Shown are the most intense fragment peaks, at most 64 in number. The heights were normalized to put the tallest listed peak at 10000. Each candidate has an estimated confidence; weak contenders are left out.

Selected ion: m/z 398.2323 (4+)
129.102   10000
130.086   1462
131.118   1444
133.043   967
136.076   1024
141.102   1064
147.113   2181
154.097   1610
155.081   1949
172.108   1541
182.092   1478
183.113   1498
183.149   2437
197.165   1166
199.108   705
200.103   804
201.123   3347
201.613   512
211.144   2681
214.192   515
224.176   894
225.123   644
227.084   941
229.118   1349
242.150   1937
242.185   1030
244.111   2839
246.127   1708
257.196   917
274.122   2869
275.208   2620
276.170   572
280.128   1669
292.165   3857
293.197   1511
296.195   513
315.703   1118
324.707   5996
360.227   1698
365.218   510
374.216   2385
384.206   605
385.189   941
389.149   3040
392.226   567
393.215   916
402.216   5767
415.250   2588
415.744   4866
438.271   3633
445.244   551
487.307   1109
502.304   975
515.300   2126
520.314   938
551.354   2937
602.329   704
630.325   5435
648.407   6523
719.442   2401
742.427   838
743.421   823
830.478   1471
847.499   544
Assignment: KIC(+57.02)LDLQAPLYKK
Posterior probability: 99%
Elemental formula: C73H124N18O19S
Error: -0.6 ppm
Backbone bonds with an ion: 11 of 12
Source protein: Platelet factor 4 (PF4, P02776)
Taxon: Homo sapiens
What each peak is:
129.102,y1-H2O
130.086,y1-NH3
133.043,imm(C(cam))
136.076,imm(Y)
147.113,y1
172.108,internal-QA-CO
183.149,internal-PL-CO
200.103,internal-QA
201.123,internal-LD-CO
201.613,b3^2
211.144,internal-PL
214.192,a2
224.176,b2-H2O
229.118,internal-LD
242.150,internal-LQ
242.185,b2
246.127,internal-IC(+57.02)-CO
257.196,y2-H2O
274.122,internal-IC(+57.02)
275.208,y2
292.165,internal-YK
324.707,y5^2
360.227,y6^2
374.216,a3
384.206,b3-H2O
385.189,b3-NH3
389.149,internal-C(+57.02)LD
402.216,b3
415.744,y7-NH3^2
438.271,y3
445.244,internal-APLY
487.307,a4
502.304,internal-PLYK
515.300,b4
551.354,y4
602.329,a5
630.325,b5
648.407,y5
719.442,y6
743.421,b6
830.478,y7-NH3
847.499,y7

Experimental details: The sample was prepared from Homo sapiens. Sample details: material: serum; clinical group: HLA-conferred type 1 diabetes risk; time: time of delivery. Enzyme: trypsin. Which instrument and fragmentation? Q Exactive HF and HCD.